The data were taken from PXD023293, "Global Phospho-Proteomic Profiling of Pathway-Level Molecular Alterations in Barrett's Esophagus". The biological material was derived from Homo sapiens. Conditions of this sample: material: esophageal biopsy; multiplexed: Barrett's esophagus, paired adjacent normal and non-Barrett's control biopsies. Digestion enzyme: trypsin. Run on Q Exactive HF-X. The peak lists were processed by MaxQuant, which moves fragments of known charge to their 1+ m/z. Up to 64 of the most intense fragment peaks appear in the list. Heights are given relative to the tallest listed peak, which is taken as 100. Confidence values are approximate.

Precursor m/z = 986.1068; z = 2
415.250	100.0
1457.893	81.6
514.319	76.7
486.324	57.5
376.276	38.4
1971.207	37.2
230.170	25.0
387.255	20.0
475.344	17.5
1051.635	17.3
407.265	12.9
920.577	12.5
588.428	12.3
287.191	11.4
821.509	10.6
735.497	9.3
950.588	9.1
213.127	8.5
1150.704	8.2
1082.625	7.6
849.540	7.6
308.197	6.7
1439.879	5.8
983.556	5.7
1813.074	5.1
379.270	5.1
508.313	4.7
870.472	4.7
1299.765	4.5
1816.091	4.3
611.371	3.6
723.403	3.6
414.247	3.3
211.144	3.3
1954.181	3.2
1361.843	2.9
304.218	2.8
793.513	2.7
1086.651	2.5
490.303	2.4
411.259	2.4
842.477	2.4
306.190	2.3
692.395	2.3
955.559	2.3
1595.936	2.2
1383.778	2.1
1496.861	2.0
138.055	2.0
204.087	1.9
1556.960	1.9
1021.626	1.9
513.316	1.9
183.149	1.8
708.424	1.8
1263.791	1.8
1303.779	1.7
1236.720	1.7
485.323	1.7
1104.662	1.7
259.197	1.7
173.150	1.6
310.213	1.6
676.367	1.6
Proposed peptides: {"[TMT6plex]-GQVPPLVTTNFLVK[TMT6plex]": 0.99}
PTMs: a TMT 6/10/11-plex tag on the N-terminus and a TMT 6/10/11-plex tag on K14
Molecular formula: C87[13C]8H157N19[15N]2O23
Precursor mass error: +1.0 ppm
Matched intensity: 88%
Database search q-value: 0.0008
Organism: Homo sapiens
Order taken from the database: none
Peak annotations: 376.28 [y1+ +K[TMT6plex]] | 475.34 [y2+ +V] | 588.43 [y3+ +L] | 735.50 [y4+ +F] | 849.54 [y5+ +N] | 950.59 [y6+ +T] | 1051.64 [y7+ +T] | 1150.70 [y8+ +V] | 1263.79 [y9+ +L] | 1457.89 [y11+ +PP] | 1556.96 [y12+ +V] | 287.19 [b1+ +[TMT6plex]-G] | 415.25 [b2+ +Q] | 514.32 [b3+ +V] | 611.37 [b4+ +P] | 708.42 [b5+ +P] | 821.51 [b6+ +L] | 920.58 [b7+ +V] | 1021.63 [b8+ +T] | 1236.72 [b10+ +TN] | 1383.78 [b11+ +F] | 1496.86 [b12+ +L] | 1595.94 [b13+ +V] | 1439.88 [y11-H2O+] | 1104.66 [b9-H2O+] | 259.20 [a1+] | 387.26 [a2+] | 486.32 [a3+] | 793.51 [a6+] | 1971.21 [parent+] | 183.15 [int PL-CO] | 211.14 [int PL] | 308.20 [int PPL] | 310.21 [int PLV] | 407.27 [int VPPL] | 411.26 [int PLVT] | 508.31 [int PPLVT] | 230.17 [whole tag]